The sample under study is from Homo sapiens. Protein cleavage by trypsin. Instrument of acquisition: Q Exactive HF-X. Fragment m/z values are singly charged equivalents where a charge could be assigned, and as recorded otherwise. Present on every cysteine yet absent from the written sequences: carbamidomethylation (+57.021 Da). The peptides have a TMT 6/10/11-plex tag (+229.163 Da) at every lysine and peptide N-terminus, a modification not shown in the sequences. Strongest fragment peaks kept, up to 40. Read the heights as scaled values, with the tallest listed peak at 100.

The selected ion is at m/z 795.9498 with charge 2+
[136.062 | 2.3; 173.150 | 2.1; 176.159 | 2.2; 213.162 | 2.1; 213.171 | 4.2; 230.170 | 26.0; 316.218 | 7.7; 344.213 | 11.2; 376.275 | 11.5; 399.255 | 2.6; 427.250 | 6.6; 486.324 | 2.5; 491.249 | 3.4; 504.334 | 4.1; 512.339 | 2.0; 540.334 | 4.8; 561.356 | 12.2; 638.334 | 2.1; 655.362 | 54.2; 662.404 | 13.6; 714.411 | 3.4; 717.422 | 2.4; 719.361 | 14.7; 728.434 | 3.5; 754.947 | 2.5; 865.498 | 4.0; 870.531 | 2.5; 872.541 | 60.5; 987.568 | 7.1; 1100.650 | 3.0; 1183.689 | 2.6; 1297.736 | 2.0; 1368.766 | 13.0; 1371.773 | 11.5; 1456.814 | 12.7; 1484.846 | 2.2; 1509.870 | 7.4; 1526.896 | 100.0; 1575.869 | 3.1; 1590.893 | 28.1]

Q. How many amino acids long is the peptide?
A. A total of 10 residues.

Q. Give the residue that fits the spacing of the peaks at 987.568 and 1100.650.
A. The gap equals 113.082 and corresponds to leucine or isoleucine (L/I), which has a residue mass of 113.084.

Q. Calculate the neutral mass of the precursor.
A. Neutral mass = 2 × (m/z − 1.00728) = 1589.885 Da.

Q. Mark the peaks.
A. y1 (376.275), y2 (504.334), y3 (561.356), y4 (662.404), y6 (872.541), y7 (987.568), y8 (1100.650), b1 (344.213), b2 (491.249), b4 (719.361), y2-H2O (486.324), y9-CH4SO (1183.689), b2-CH4SO (427.250), b3-CH4SO (540.334), b4-CH4SO (655.362), b6-CH4SO (865.498), a1 (316.218), parent (1590.893), intact tag (230.170)

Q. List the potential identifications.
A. NM[+15.9949]LDPITGQK
Match confidence: 99%

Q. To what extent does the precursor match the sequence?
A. From the calculated m/z, 795.9499, an error of -0.1 ppm follows.